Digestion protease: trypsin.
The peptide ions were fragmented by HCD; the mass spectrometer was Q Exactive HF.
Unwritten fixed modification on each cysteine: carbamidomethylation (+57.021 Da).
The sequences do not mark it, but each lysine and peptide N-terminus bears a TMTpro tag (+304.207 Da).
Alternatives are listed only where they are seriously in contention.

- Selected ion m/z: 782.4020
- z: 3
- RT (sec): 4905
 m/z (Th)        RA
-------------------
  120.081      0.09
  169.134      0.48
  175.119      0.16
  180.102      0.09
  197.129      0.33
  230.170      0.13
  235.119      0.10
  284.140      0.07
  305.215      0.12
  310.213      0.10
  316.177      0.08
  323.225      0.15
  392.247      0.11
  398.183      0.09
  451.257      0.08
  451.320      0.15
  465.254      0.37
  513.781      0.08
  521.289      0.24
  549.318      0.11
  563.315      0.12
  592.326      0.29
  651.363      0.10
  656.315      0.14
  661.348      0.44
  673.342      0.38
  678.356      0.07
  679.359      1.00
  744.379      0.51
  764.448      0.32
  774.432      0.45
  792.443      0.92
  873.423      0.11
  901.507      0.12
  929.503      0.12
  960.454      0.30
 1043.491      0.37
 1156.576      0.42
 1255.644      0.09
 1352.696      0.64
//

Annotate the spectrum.
- 175.12: y1
- 673.34: y5
- 744.38: y6
- 873.42: y7
- 960.45: y8
- 392.25: b1
- 521.29: b2
- 592.33: b3
- 679.36: b4
- 792.44: b5
- 929.50: b6
- 465.25: b6++
- 513.78: b7++
- 563.32: b8++
- 656.32: y5-NH3
- 1043.49: y9-CH4SO
- 1156.58: y10-CH4SO
- 1255.64: y11-CH4SO
- 1352.70: y12-CH4SO
- 661.35: b4-H2O
- 774.43: b5-H2O
- 651.36: a4
- 764.45: a5
- 901.51: a6
- 169.13: int(PV-CO)
- 197.13: int(PV)
- 235.12: int(HP)
- 284.14: int(PW)
- 310.21: int(PVL)
- 398.18: int(PWN)
- 305.22: tag ion

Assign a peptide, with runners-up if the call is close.
SEASLHPVLM[Oxidation]SEAPWNTR (almost certain, 99%)

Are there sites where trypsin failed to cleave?
Missed cleavages: none.

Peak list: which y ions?
y1, y5, y6, y7 and y8.